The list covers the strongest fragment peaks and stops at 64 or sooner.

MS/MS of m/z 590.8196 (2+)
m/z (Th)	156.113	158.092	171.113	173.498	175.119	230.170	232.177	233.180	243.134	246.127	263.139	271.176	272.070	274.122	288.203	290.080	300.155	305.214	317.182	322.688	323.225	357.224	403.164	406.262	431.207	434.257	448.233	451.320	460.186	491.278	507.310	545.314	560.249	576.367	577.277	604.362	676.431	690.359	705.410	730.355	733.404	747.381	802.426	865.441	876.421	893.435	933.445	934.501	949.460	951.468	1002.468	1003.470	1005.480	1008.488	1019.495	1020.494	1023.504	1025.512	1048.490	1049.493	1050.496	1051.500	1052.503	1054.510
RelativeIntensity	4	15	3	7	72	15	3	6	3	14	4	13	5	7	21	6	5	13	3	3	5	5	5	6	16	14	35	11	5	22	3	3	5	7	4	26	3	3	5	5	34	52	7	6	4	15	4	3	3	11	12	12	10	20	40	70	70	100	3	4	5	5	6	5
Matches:
1. (tmtpro)-EGLEC(cam)LR (prob. 99%)
PTMs: a TMTpro tag on the N-terminus and carbamidomethylation on C5
Elemental formula: C43[13C]7H86N12[15N]2O16S
Explained intensity: 48%
Bond coverage: 6 of 6
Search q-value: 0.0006
Fragment annotation: {"158.092": "y1-NH3", "171.113": "GL internal", "175.119": "y1", "243.134": "LE internal", "246.127": "C(cam)L-CO internal", "271.176": "y2-NH3", "272.070": "EC(cam)-H2O internal", "274.122": "C(cam)L internal", "288.203": "y2", "290.080": "EC(cam) internal", "300.155": "GLE internal", "305.214": "intact tag", "403.164": "LEC(cam) internal", "406.262": "a1", "431.207": "y3-NH3", "434.257": "b1", "448.233": "y3", "460.186": "GLEC(cam) internal", "491.278": "b2", "560.249": "y4-NH3", "576.367": "a3", "577.277": "y4", "604.362": "b3", "690.359": "y5", "705.410": "a4", "730.355": "y6-NH3", "733.404": "b4", "747.381": "y6", "865.441": "a5", "893.435": "b5"}

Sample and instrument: In terms of species, the sample is from Rattus norvegicus. Conditions of this sample: material: whole brain. Digest: trypsin. The peptide ions were fragmented by HCD; the mass spectrometer was Orbitrap Fusion.